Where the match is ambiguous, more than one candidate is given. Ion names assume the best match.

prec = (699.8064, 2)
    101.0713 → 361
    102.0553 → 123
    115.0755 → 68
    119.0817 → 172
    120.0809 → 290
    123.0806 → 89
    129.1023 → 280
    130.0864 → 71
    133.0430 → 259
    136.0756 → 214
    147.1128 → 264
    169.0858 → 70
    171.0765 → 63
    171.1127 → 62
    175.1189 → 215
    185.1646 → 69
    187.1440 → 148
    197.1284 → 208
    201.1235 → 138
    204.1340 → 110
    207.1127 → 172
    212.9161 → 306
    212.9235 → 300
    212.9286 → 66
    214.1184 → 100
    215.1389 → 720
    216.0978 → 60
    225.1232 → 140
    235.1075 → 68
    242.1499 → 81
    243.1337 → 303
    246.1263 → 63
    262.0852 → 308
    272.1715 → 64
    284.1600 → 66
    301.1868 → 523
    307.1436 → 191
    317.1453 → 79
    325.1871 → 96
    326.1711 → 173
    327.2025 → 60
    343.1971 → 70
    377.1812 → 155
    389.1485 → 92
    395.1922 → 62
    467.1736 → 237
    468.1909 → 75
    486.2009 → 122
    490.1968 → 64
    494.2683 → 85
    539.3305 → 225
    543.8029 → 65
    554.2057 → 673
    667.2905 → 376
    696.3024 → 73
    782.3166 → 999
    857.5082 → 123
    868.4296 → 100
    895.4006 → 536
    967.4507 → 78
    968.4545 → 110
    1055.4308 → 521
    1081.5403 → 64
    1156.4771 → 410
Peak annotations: y1 at 147.1128, y2 at 307.1436, y3 at 467.1736, y4 at 554.2057, y5 at 667.2905, y6 at 782.3166, y7 at 895.4006, y8 at 1055.4308, y9 at 1156.4771, b2 at 243.1337, y1-H2O at 129.1023, y1-NH3 at 130.0864, b2-H2O at 225.1232, b3-H2O at 326.1711, b4-H2O at 486.2009, a1 at 102.0553, a2 at 215.1389, int(LS) at 201.1235, int(TC[Carbamidomethyl]) at 262.0852, int(C[Carbamidomethyl]LD) at 389.1485, int(TC[Carbamidomethyl]LD) at 490.1968, immonium C(cam) at 133.0430
Peptide call: ELTC[Carbamidomethyl]LDLSC[Carbamidomethyl]C[Carbamidomethyl]K (99%)
Formula: C55H95N15O21S3
Theoretical neutral mass: 1397.5989 Da
Error: -0.5 ppm
Backbone bonds with an ion: 9 of 10
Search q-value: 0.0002
Protein's organism: Homo sapiens
Order not shown by the fragments: E1-L2

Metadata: Sample origin: Homo sapiens. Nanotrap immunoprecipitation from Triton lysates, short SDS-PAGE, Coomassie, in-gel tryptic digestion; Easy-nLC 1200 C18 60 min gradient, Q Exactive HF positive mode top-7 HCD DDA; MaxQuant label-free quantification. Protein cleavage by trypsin. Analysis was carried out on Q Exactive HF. Processing: isotope clusters collapsed and converted to charge 1; other peaks left as measured.